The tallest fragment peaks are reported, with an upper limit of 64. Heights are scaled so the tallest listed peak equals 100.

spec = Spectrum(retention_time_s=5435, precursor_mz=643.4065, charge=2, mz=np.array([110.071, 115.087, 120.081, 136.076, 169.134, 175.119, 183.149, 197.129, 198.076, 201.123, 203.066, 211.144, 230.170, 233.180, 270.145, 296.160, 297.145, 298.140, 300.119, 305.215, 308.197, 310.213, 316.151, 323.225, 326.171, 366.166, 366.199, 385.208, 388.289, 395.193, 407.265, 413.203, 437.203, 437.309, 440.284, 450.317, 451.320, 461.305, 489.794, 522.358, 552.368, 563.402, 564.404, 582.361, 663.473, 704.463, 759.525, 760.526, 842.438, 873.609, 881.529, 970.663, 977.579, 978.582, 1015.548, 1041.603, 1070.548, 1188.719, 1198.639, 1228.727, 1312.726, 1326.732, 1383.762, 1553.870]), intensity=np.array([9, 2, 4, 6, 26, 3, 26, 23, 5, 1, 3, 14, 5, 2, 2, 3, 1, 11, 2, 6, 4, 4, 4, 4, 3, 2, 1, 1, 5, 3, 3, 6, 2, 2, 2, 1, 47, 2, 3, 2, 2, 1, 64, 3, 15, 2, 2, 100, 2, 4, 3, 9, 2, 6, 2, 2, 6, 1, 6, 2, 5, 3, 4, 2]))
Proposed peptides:
1) DSIPLPVIK[TMTpro]	almost certain
Modified residues: a TMTpro tag on K9 | Elemental formula: C54[13C]7H105N11[15N]2O16 | Monoisotopic mass: 1284.7978 Da | Precursor mass error: +0.5 ppm | Cleavages seen: 7 of 8 | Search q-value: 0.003 | Organism: Rattus norvegicus | Precursor neutral mass: 1284.798 Da | Stretches of unproven order: D1-S2
Peaks accounted for: 451.320: y1+, 564.404: y2+, 663.473: y3+, 760.526: y4+, 873.609: y5+, 437.309: y5++, 970.663: y6+, 203.066: b2+, 316.151: b3+, 413.203: b4+, 298.140: b3-H2O+, 395.193: b4-H2O+, 385.208: a4+, 169.134: internal-PV-CO, 183.149: internal-IP-CO, 197.129: internal-PV, 201.123: internal-SI, 211.144: internal-IP, 308.197: internal-PLP, 310.213: internal-LPV, 407.265: internal-PLPV, 305.215: intact tag

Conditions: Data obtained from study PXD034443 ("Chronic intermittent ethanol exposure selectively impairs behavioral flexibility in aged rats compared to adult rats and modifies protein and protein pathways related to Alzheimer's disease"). Sample: Rattus norvegicus. Sample conditions: material: hippocampus; time: young adult (8 weeks old at start); tmt mix: ethanol gavage and water gavage rats; fraction: 2. Protein cleavage by trypsin. The experiment used Q Exactive HF as its mass spectrometer.